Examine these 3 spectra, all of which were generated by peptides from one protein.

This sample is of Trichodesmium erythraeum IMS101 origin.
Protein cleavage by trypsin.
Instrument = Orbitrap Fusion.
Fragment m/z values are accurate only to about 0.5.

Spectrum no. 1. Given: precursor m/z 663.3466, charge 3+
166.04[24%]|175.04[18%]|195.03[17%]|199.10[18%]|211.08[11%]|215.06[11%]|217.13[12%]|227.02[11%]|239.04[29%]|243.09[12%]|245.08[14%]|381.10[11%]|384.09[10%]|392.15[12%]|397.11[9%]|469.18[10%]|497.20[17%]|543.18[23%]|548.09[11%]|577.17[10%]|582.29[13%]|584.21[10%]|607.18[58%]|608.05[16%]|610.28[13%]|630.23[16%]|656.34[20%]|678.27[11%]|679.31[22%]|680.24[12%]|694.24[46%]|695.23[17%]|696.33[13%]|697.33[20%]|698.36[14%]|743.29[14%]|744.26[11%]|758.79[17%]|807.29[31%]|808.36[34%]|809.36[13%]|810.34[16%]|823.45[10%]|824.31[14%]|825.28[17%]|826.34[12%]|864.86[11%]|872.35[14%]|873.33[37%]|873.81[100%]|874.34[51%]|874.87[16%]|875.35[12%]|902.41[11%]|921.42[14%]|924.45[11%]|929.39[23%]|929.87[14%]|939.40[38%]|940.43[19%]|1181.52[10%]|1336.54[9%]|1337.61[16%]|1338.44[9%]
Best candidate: LPASQISLEIEISPEM[+15.9949]SK
Probability: 99%
Ion assignments: 381.10 is y3, 607.18 is y5, 694.24 is y6, 807.29 is y7, 211.08 is b2, 497.20 is b5, 610.28 is b6, 697.33 is b7, 939.40 is b9, 1181.52 is b11, 679.31 is b7-H2O, 469.18 is a5 or y8++, 582.29 is a6 or b11-H2O++, 810.34 is b8 or y14++, 921.42 is b17++ or b9-H2O, 608.05 is y5 13C, 695.23 is y6 13C, 940.43 is b9 13C

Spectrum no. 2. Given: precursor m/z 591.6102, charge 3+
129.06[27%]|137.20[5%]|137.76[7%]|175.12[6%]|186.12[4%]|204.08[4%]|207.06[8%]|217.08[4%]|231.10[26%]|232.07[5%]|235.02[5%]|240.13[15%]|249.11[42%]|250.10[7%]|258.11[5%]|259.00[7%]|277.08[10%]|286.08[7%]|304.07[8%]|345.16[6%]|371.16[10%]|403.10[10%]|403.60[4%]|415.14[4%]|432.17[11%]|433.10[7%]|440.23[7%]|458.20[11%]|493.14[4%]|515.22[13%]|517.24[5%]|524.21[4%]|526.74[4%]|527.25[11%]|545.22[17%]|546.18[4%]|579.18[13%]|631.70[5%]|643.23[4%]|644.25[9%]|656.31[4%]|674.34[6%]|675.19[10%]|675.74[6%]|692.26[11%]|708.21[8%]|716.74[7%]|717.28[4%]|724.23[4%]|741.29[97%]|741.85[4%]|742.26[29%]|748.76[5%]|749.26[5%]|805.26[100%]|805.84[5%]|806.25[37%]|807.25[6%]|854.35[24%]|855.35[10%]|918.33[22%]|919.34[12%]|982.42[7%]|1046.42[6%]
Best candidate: EFFSSEKLPEM[+15.9949]QER
Probability: 99%
Ion assignments: 175.12 is y1, 304.07 is y2, 432.17 is y3, 579.18 is y4, 708.21 is y5, 805.26 is y6, 403.10 is y6++, 918.33 is y7, 1046.42 is y8, 631.70 is y10++, 675.19 is y11++, 748.76 is y12++, 277.08 is b2, 286.08 is y2-H2O, 415.14 is y3-NH3, 259.00 is b2-H2O, 493.14 is b4-H2O, 249.11 is a2, 515.22 is y8-NH3++ or y8-H2O++, 919.34 is y7 13C

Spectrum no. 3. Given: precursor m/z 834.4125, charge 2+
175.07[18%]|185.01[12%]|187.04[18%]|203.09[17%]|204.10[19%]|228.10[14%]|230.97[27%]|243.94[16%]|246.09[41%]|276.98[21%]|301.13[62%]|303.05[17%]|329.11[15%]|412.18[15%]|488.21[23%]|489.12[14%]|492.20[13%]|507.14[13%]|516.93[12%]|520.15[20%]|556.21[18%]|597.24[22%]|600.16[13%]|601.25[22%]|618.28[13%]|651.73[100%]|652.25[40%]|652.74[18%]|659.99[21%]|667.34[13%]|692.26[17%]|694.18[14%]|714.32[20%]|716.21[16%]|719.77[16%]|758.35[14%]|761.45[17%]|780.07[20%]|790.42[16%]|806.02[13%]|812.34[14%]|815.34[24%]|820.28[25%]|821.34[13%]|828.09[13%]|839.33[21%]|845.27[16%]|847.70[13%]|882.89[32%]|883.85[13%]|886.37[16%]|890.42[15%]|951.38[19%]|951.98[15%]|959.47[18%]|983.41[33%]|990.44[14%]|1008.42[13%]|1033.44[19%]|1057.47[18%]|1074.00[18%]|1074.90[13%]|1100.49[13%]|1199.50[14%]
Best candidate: TEFEELVKDFEPGK
Probability: 99%
Ion assignments: 204.10 is y2, 301.13 is y3, 692.26 is y6, 820.28 is y7, 516.93 is y9++, 230.97 is b2, 507.14 is b4, 187.04 is y2-NH3, 412.18 is y4-H2O, 618.28 is b5-H2O, 959.47 is b8-NH3, 203.09 is a2, 821.34 is y7 13C

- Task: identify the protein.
  Trigger factor (tig, Q118P4).

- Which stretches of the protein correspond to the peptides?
  LPASQISLEIEISPEMSK (8-25), TEFEELVKDFEPGK (95-108), EFFSSEKLPEMQER (345-358).

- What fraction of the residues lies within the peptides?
  The coverage comes to 46 of 485 residues, or 9%.